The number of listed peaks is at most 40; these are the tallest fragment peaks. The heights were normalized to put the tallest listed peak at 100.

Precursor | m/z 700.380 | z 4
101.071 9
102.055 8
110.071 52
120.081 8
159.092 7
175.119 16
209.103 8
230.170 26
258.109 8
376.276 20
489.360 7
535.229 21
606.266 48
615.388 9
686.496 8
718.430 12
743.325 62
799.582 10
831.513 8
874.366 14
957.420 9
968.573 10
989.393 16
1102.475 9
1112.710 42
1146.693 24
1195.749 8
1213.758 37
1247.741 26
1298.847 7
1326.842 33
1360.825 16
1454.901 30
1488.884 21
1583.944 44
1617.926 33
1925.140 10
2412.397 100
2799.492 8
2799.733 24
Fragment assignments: 175.119 is y1 +R; 535.229 is y4 +AC(+57.02)E; 606.266 is y5 +A; 743.325 is y6 +H; 874.366 is y7 +M; 989.393 is y8 +D; 1102.475 is y9 +L; 686.496 is b2 +(+229.16)-VK(+229.16); 799.582 is b3 +L; 1112.710 is b6 +PTD; 1213.758 is b7 +T; 1326.842 is b8 +L; 1454.901 is b9 +Q; 1583.944 is b10 +E; 1925.140 is b13 +LLD; 1195.749 is b7-H2O; 1298.847 is a8; 209.103 is internal HA; 258.109 is internal QE; 101.071 is immonium Q; 102.055 is immonium E; 110.071 is immonium H; 230.170 is tag ion
Suggested sequence: (+229.16)-VK(+229.16)LPTDTLQELLDMHAAC(+57.02)ER (prob. 99%)
Chemical formula: C115[13C]8H206N30[15N]2O37S2 | Share of listed intensity explained: 61% | Backbone bonds with an ion: 14 of 19 | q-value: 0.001 | Residues the ladder does not order: V1-K2, P4-D6, A17-E19

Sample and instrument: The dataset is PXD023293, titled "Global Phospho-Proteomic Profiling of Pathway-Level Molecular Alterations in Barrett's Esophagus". Species of origin: Homo sapiens. Conditions of this sample: material: esophageal biopsy; multiplexed: Barrett's esophagus, paired adjacent normal and non-Barrett's control biopsies. The enzyme used for digestion was trypsin. The experiment used Q Exactive HF-X as its mass spectrometer. Note that fragments of known charge are reported as if singly charged.